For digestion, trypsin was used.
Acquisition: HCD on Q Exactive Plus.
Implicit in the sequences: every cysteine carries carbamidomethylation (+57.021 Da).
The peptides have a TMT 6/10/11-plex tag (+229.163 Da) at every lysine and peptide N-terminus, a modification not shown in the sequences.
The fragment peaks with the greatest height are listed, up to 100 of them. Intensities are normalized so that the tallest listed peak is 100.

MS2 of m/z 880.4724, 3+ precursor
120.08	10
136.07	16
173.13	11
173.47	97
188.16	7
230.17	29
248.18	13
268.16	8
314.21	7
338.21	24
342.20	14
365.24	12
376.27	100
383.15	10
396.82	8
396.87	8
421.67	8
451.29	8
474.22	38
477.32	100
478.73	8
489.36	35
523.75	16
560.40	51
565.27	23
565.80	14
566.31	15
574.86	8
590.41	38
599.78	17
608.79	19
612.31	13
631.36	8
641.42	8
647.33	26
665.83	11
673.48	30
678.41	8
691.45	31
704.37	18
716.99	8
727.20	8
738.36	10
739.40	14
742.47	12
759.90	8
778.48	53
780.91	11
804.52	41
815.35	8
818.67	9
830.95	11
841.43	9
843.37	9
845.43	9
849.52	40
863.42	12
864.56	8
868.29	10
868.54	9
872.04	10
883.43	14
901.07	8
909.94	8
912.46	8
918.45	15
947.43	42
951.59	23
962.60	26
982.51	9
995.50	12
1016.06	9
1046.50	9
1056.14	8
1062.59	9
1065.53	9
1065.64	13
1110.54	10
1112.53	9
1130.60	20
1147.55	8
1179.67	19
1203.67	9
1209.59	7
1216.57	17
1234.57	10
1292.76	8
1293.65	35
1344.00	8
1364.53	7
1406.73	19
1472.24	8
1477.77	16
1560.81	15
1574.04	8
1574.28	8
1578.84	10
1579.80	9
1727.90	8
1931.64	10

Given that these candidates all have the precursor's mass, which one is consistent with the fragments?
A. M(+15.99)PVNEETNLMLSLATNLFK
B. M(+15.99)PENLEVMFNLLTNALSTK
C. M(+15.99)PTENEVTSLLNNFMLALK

C = M(+15.99)PTENEVTSLLNNFMLALK.

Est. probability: 99%
Fragment assignments: 120.08 = imm. F, 230.17 = whole tag, 314.21 = int. SLL, 376.27 = y1, 489.36 = y2, 560.40 = y3, 673.48 = y4, 804.52 = y5, 883.43 = b6-CH4SO, 947.43 = b6, 951.59 = y6, 982.51 = b7-CH4SO, 1046.50 = b7, 1065.64 = y7, 1147.55 = b8, 1179.67 = y8, 1216.57 = b9-H2O, 1234.57 = b9, 1292.76 = y9